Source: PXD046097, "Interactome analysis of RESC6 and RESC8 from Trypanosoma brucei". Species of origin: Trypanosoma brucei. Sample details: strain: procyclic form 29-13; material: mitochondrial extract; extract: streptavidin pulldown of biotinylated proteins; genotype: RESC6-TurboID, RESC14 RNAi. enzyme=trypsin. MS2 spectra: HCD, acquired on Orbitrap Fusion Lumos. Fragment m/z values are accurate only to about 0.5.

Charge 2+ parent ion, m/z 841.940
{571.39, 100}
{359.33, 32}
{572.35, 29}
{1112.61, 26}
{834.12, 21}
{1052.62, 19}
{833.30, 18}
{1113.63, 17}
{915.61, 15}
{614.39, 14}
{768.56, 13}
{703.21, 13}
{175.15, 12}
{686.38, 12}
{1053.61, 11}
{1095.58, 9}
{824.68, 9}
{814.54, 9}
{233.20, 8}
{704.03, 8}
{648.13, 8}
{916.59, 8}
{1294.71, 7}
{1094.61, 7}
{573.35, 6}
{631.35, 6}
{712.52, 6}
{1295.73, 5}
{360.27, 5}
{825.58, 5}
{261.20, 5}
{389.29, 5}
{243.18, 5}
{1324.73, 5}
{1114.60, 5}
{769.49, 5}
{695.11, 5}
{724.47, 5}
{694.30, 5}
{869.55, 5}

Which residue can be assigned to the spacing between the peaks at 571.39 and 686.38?
The two peaks differ by 114.99; this matches aspartate (D), residue mass 115.03.

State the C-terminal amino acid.
It is arginine (R).

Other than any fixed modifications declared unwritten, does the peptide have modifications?
No modifications to list.

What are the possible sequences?
FLQNQHTKDPDAIR
Chance of being right: 99%
Competing matches: nothing close

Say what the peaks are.
y_5+ 571.39; y_3+ 359.33; y_5+ 13C 572.35; b_9+ 1112.61; y_9+ 1052.62; precursor-H2O++ 833.30; b_9+ 13C 1113.63; y_8+ 915.61; b_5-NH3+ 614.39; b_6+ or y_13++ 768.56; y_1+ 175.15; y_6+ 686.38; y_9+ 13C 1053.61; b_9-NH3+ 1095.58; y_7+ 814.54; a_2+ 233.20; y_11++ 648.13; y_8+ 13C 916.59; y_11+ 1294.71; b_9-H2O+ 1094.61; b_5+ 631.35; y_11+ 13C 1295.73; y_3+ 13C 360.27; b_2+ 261.20; b_3+ 389.29; b_2-H2O+ 243.18; b_11+ 1324.73; b_7+ 869.55